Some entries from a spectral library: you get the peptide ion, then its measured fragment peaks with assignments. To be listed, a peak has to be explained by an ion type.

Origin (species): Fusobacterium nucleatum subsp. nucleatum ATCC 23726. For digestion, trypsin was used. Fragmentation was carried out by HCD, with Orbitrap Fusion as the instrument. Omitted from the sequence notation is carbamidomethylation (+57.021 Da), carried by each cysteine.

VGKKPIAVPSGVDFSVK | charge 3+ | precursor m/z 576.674
mz 147.11 abund 60 y_1;
mz 157.10 abund 24 b_2;
mz 282.18 abund 34 internal PIA;
mz 381.25 abund 24 internal PIAV;
mz 413.29 abund 18 b_4;
mz 456.21 abund 27 internal PSGVD;
mz 468.25 abund 46 y_9++;
mz 480.28 abund 41 y_4;
mz 595.31 abund 27 y_5;
mz 694.46 abund 87 b_7;
mz 751.40 abund 49 y_7;
mz 793.53 abund 30 b_8;
mz 838.43 abund 100 y_8;
mz 935.49 abund 100 y_9
P(correct): 99%

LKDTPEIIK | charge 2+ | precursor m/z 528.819
mz 129.10 abund 100 y_1-H2O;
mz 130.09 abund 12 y_1-NH3;
mz 147.11 abund 23 y_1;
mz 242.19 abund 6 b_2;
mz 260.20 abund 8 y_2;
mz 340.19 abund 14 b_3-NH3;
mz 357.21 abund 4 b_3;
mz 373.28 abund 5 y_3;
mz 443.18 abund 12 internal DTPE;
mz 453.27 abund 3 internal PEII;
mz 472.28 abund 9 y_8++;
mz 599.38 abund 16 y_5;
mz 684.36 abund 5 b_6;
mz 700.43 abund 13 y_6;
mz 797.44 abund 7 b_7;
mz 815.45 abund 32 y_7;
mz 943.55 abund 4 y_8
P(correct): 99%

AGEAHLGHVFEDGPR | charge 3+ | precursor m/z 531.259
mz 175.12 abund 14 y_1;
mz 195.09 abund 8 internal GH;
mz 209.10 abund 10 internal AH;
mz 251.15 abund 10 internal HL;
mz 258.11 abund 13 b_3;
mz 308.17 abund 10 internal HLG;
mz 329.19 abund 100 y_3;
mz 387.19 abund 16 b_8++;
mz 444.22 abund 18 y_4;
mz 573.26 abund 27 y_5;
mz 636.31 abund 10 b_7;
mz 720.33 abund 68 y_6;
mz 745.38 abund 14 a_8;
mz 773.37 abund 23 b_8;
mz 819.40 abund 25 y_7;
mz 1013.48 abund 24 y_9;
mz 1126.56 abund 11 y_10
P(correct): 99%

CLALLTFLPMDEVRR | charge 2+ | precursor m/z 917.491
mz 175.12 abund 30 y_1;
mz 199.18 abund 25 internal LL-CO;
mz 227.18 abund 18 internal LL;
mz 229.12 abund 9 internal EV;
mz 246.13 abund 42 a_2;
mz 274.12 abund 41 b_2;
mz 345.16 abund 100 b_3;
mz 430.25 abund 8 a_4;
mz 458.24 abund 22 b_4;
mz 559.33 abund 25 y_4;
mz 728.34 abund 13 internal PMDEVR;
mz 884.44 abund 8 y_7-H2O;
mz 885.43 abund 22 y_7-NH3;
mz 902.45 abund 27 y_7;
mz 908.98 abund 11 p-NH3++;
mz 1145.58 abund 10 y_9-NH3;
mz 1162.60 abund 8 y_9;
mz 1246.63 abund 20 y_10-NH3;
mz 1263.65 abund 14 y_10;
mz 1359.71 abund 8 y_11-NH3;
mz 1376.73 abund 9 y_11
P(correct): 99%

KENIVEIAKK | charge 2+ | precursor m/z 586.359
mz 129.10 abund 100 y_1-H2O;
mz 130.09 abund 15 y_1-NH3;
mz 147.11 abund 47 y_1;
mz 240.13 abund 15 b_2-H2O;
mz 258.15 abund 19 b_2;
mz 275.21 abund 20 y_2;
mz 687.44 abund 9 y_6;
mz 914.57 abund 8 y_8;
mz 1043.61 abund 11 y_9
P(correct): 90%

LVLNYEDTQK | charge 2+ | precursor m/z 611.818
mz 129.10 abund 22 y_1-H2O;
mz 136.08 abund 24 imm. Y;
mz 147.11 abund 17 y_1;
mz 185.17 abund 100 a_2;
mz 213.16 abund 45 b_2;
mz 376.22 abund 22 y_3;
mz 491.25 abund 16 y_4;
mz 620.29 abund 17 y_5;
mz 783.36 abund 24 y_6;
mz 897.40 abund 28 y_7;
mz 1010.48 abund 32 y_8
P(correct): 99%